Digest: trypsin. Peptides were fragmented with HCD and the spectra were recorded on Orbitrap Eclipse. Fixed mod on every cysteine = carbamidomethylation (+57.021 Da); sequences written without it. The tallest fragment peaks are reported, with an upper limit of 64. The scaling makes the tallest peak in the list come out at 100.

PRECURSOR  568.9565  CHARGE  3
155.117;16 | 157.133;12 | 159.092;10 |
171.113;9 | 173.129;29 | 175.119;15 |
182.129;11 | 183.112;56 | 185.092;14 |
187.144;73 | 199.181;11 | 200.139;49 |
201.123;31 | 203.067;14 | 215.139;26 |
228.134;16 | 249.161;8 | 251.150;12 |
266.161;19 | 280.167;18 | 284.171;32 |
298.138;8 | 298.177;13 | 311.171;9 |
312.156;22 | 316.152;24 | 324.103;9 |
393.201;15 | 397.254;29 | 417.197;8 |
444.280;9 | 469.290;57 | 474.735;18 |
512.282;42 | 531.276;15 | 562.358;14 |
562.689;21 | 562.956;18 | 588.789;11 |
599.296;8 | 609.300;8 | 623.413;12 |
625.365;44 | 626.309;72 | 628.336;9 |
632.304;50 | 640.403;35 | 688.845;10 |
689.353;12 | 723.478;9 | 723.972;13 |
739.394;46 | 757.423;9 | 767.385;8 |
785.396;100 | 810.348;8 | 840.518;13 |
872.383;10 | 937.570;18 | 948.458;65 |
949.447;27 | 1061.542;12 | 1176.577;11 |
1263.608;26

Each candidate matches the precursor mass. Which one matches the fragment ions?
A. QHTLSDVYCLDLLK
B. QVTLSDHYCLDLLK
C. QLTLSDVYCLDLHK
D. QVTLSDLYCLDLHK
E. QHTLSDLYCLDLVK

(D)
The counts of b and y ions that match are 2 for A, 9 for B, 9 for C, 16 for D and 1 for E.

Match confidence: almost certain
Peak annotations: 785.396: y6 | 187.144: internal TL-CO | 626.309: b6-H2O | 948.458: y7 | 183.112: internal VT-H2O | 632.304: y10²⁺ | 200.139: a2 | 739.394: b7-H2O | 625.365: y5 | 512.282: y4 | 284.171: y2 | 201.123: internal VT | 173.129: internal VT-CO | 397.254: y3 | 1263.608: y10 | 215.139: internal TL | 316.152: internal LSD | 312.156: b3-NH3 | 266.161: y2-H2O | 562.956: p-H2O³⁺ | 474.735: y7²⁺ | 228.134: b2 | 393.201: y6²⁺ | 531.276: y8²⁺ | 203.067: internal SD | 251.150: internal LH | 1061.542: y8 | 689.353: y11²⁺ isotope | 1176.577: y9 | 588.789: y9²⁺ | 688.845: y11²⁺ | 324.103: internal YC | 311.171: b3-H2O | 767.385: y6-H2O | 417.197: internal TLSD | 298.138: internal LSD-H2O